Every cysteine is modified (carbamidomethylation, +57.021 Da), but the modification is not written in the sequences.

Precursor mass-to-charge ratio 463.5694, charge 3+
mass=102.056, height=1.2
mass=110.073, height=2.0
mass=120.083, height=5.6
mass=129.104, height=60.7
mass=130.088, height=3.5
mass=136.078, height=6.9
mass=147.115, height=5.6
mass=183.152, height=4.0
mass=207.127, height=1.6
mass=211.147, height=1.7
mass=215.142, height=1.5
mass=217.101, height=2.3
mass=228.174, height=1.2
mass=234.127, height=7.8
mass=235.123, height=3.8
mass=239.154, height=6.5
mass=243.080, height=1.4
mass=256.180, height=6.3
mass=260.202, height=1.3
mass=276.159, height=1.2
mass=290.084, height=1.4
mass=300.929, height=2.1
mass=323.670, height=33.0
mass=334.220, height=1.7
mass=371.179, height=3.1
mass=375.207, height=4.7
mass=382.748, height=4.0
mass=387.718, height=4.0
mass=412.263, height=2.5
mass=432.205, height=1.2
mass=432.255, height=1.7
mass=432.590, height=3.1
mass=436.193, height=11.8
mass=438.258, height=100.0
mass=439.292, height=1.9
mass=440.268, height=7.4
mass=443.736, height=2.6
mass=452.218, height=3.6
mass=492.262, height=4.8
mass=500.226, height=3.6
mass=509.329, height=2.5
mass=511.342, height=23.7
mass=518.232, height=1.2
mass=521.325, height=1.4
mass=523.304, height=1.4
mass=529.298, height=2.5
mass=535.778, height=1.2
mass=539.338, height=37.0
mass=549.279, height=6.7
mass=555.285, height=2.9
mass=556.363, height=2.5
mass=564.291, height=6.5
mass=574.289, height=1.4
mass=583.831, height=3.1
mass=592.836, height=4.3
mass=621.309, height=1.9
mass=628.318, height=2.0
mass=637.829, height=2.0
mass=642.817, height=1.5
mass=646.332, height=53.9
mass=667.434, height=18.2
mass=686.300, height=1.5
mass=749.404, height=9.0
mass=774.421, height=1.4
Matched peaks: 147.12 y1 +K, 523.30 y4 +GYR, 749.40 y6 +PE, 375.21 y6^2+, 443.74 y7^2+ +H, 492.26 y8^2+ +P, 535.78 y9^2+ +S, 564.29 y10^2+ +G, 637.83 y11^2+ +F, 129.10 y1-H2O, 130.09 y1-NH3, 555.29 y10-H2O^2+, 234.13 a2, 102.06 immonium E, 110.07 immonium H, 120.08 immonium F, 136.08 immonium Y
Assignment: NFGSPHPEGYRK (90%)
Mods: none; Precursor mass error: +16.6 ppm; Intensity explained: 25%; Backbone bonds with an ion: 8 of 11

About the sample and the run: Protein digestion was performed with trypsin. Acquisition: HCD on Q Exactive HF-X.